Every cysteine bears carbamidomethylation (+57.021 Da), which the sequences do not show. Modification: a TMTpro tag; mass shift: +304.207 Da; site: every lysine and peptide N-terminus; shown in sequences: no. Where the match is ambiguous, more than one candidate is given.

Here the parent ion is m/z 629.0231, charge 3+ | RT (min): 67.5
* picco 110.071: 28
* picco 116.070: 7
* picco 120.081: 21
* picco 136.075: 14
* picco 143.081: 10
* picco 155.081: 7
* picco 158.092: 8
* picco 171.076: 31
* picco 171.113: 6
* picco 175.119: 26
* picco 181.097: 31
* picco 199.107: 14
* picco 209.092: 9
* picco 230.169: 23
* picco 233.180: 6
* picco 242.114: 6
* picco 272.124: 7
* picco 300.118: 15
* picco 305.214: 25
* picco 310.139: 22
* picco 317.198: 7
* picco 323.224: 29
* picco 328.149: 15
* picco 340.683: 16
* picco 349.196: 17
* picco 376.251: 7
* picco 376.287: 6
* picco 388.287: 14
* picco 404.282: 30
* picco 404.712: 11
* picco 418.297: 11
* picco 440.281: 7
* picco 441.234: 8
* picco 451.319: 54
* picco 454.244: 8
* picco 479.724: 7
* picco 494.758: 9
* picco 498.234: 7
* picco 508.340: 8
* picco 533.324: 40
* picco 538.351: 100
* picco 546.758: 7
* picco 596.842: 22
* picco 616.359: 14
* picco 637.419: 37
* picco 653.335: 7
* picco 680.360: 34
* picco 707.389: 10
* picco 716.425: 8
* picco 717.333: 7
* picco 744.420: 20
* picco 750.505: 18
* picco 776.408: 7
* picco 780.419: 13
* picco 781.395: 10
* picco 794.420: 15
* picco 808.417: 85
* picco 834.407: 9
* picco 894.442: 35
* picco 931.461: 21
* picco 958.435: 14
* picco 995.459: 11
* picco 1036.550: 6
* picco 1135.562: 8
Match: VEM[+15.9949]QPTELVSK [high]
Theoretical neutral mass: 1884.0523 Da
Error: -2.6 ppm
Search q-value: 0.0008
Neutral mass: 1884.047 Da
Stretches of unproven order: P5-T6
Peaks accounted for:
ion	m/z
y2	538.35
b4	808.42
y1	451.32
b2	533.32
y3	637.42
b3	680.36
b1	404.28
whole tag	305.21
PTE-H2O internal	310.14
b4-CH4SO	744.42
y4	750.51
PTE internal	328.15
b3-CH4SO	616.36
a4	780.42
b7	1135.56
PTEL internal	441.23
y5 2+	440.28
a1	376.29

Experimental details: Sampled organism(s): Homo sapiens. Protease for the digest: trypsin. Data were collected with HCD fragmentation on Orbitrap Exploris 480.